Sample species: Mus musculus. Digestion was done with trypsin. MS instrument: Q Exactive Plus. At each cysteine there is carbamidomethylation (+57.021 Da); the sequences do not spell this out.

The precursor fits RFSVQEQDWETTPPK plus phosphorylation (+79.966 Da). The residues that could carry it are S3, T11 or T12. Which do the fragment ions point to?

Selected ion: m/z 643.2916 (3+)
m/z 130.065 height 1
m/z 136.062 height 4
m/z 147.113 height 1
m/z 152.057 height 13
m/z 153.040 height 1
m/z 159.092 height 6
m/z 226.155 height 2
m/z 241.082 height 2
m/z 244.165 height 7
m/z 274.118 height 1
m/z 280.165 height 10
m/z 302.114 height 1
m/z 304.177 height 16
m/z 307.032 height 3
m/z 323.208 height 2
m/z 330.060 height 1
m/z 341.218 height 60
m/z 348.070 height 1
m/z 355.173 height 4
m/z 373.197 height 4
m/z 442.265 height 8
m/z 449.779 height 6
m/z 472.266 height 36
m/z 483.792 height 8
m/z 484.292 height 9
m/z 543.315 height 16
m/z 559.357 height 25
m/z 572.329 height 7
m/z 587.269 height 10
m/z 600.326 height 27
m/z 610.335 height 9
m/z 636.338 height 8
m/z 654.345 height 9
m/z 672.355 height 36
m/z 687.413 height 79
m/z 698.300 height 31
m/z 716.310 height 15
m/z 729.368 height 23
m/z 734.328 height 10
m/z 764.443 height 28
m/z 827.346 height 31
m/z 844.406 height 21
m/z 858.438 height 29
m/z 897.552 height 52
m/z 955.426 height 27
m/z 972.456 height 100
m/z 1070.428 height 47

The residue carrying it is S3: RFS(ph)VQEQDWETTPPK. The fragment evidence, y6+ at 672.355, b6+ at 827.346 and b8+ at 1070.428, agrees with S3 but not with T11. A modification at S3 accounts for y6+ at 672.355, b6+ at 827.346 and b8+ at 1070.428, whereas one at T12 does not.

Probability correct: 0.99
Peak assignments: b8-H3PO4+ (972.46) | y3+ (341.22) | b8+ (1070.43) | b4-H3PO4+ (472.27) | y6+ (672.36) | b6+ (827.35) | b5+ (698.30) | y7+ (858.44) | b5-H3PO4+ (600.33) | b6-H3PO4+ (729.37) | y5+ (543.32) | b2+ (304.18) | y6-H2O+ (654.35) | y4+ (442.27) | y2+ (244.17) | imm. W (159.09) | b3-H3PO4+ (373.20) | y3-H2O+ (323.21) | y2-H2O+ (226.16) | internal DW (302.11) | internal DW-CO (274.12) | y1+ (147.11)